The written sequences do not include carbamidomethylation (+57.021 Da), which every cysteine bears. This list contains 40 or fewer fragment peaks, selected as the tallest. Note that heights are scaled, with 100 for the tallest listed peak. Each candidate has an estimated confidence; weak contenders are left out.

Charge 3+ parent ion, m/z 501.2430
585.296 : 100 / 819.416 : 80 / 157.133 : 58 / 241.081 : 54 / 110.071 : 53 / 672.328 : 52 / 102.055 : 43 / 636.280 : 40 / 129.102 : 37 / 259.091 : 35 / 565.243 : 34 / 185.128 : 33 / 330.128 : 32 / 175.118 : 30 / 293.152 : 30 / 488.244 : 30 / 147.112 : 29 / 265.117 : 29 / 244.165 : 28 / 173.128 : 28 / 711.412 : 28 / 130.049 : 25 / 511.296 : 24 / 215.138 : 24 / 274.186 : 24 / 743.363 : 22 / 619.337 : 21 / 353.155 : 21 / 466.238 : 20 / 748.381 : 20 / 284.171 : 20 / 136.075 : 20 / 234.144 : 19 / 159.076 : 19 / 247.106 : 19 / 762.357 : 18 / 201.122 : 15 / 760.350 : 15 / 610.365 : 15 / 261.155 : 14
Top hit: TNHLIESAASDESK (0.90)
Chemical formula: C61H100N18O26 | Precursor error: +1.0 ppm | Explained intensity: 24% | Cleavages seen: 6 of 13 | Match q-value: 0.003 | Protein match: 14-3-3-like protein (LOC116304787, A0A6P8IWK4) | Measured neutral mass: 1500.707 Da | Termini: one end was not made by the enzyme | Order not shown by the fragments: T1-H3, I5-A8, S10-E12
Labelled peaks: 102.055 imm E; 110.071 imm H; 129.102 y_1-H2O; 147.112 y_1; 234.144 y_2; 353.155 b_3; 466.238 b_4; 565.243 y_5; 636.280 y_6

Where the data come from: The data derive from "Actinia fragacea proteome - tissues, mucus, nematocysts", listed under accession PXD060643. Origin (species): Actinia fragacea. For digestion, trypsin was used. For these measurements the instrument was Q Exactive HF and fragmentation was done by HCD.